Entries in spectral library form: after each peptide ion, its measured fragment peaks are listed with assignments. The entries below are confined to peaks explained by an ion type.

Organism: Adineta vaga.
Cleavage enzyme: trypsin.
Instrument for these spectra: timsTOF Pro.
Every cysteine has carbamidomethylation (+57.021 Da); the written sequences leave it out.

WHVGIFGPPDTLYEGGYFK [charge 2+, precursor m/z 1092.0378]
- 1083.533	100 <precursor-NH3++>
- 797.409	90 <b7+>
- 740.389	82 <b6+>
- 324.147	81 <b2+>
- 593.322	74 <b5+>
- 423.216	64 <b3+>
- 571.289	55 <y5+>
- 480.235	29 <b4+>
- 700.330	28 <y6+>
- 998.990	23 <y18++>
- 958.476	13 <y8-H2O+>
- 1443.691	12 <y13+>
- 863.923	12 <b16++>
- 712.389	12 <a6+>
Conf.: 99%

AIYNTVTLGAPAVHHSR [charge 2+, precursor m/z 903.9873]
- 803.430	100 <y7+>
- 931.487	96 <y9+>
- 1145.617	41 <y11+>
- 874.470	36 <y8+>
- 563.283	35 <b5+>
- 895.476	29 <precursor-NH3++>
- 745.394	20 <b7-H2O+>
- 673.370	18 <y13++>
- 1044.568	18 <y10+>
- 536.269	18 <y4+>
- 1244.695	15 <y12+>
- 894.983	14 <precursor-H2O++>
- 644.344	13 <b6-H2O+>
- 478.230	11 <YNTV internal>
- 399.209	10 <y3+>
- 706.368	10 <y6+>
- 763.392	9 <b7+>
- 1346.732	9 <y13+ isotope>
- 764.405	9 <b15-H2O++>
- 786.388	8 <y7-NH3+>
- 635.336	8 <y5+>
- 858.473	7 <b8-H2O+>
- 746.384	7 <b7-NH3+>
- 545.282	7 <b5-H2O+>
- 1004.550	7 <b10+>
- 617.331	7 <y5-H2O+>
- 457.242	6 <y9-H2O++>
- 811.919	6 <y15++>
- 1345.726	6 <y13+>
- 645.325	6 <b6-NH3+>
- 1622.850	6 <y15+>
Conf.: 99%

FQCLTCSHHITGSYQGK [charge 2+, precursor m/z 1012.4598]
- 1003.955	100 <precursor-NH3++>
- 875.395	60 <y15++ isotope>
- 740.357	56 <y7+>
- 639.315	45 <y6+>
- 874.895	44 <y15++>
- 990.500	41 <y9+>
- 436.165	35 <b3+>
- 810.337	33 <b6+>
- 1003.451	32 <precursor-H2O++>
- 650.300	29 <b5+>
- 853.442	21 <y8+>
- 582.292	20 <y5+>
- 846.857	20 <b14++>
- 910.892	18 <b15++>
- 549.255	17 <b4+>
- 276.138	16 <b2+>
- 332.194	16 <y3+>
- 738.327	15 <y13++>
- 379.163	14 <SYQ internal>
- 1034.422	14 <b8+>
- 315.164	12 <y3-NH3+>
Conf.: 99%

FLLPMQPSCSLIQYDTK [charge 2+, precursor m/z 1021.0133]
- 834.393	100 <y14++>
- 890.930	28 <y15++>
- 730.395	27 <b6+>
- 654.310	27 <y5+>
- 357.160	26 <PMQ internal>
- 1311.627	25 <y11+>
- 374.247	13 <b3+>
- 825.878	13 <y14-NH3++>
- 526.252	10 <y4+>
- 720.849	9 <y12++ isotope>
- 602.338	8 <b5+>
- 720.345	7 <y12++>
- 355.233	6 <LIQ internal>
- 574.343	6 <a5+>
- 261.158	6 <b2+>
- 636.298	5 <y5-H2O+>
- 229.102	4 <PM internal>
- 711.345	4 <y12-H2O++>
- 1439.683	3 <y12+>
- 233.161	3 <a2+>
- 767.385	3 <y6+>
- 702.398	3 <a6+>
- 470.245	3 <LPMQ internal>
- 1012.492	2 <precursor-NH3++>
- 363.189	2 <y3+>
Conf.: 99%